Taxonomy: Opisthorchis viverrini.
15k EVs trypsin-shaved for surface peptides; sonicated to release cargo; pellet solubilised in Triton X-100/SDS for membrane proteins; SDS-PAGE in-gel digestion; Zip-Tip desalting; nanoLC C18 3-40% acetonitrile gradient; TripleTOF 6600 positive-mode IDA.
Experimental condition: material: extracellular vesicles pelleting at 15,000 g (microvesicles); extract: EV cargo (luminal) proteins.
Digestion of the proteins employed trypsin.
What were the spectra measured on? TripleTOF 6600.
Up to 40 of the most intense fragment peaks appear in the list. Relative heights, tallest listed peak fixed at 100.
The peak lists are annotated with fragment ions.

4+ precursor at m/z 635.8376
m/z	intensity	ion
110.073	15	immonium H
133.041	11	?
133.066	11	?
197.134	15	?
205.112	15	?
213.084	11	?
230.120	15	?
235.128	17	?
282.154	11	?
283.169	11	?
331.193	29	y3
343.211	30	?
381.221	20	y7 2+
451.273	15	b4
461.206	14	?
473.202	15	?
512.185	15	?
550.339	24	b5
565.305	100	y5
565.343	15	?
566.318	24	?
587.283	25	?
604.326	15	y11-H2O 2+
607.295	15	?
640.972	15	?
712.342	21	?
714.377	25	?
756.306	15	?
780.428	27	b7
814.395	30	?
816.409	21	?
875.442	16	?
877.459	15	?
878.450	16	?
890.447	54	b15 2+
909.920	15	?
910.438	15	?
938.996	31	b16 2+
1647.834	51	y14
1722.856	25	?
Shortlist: {"KPQPVTEIYC[Carbamidomethyl]VHVIDPVPHPSK": 0.90}
Modified residues: carbamidomethylation on C10
Molecular formula: C116H182N30O32S
Precursor error: -1.7 ppm
Bonds covered: 8 of 21
Observed mass: 2539.321 Da
Order not shown by the fragments: K1-P4, T6-E7, Y9-D15, P18-H19, P20-K22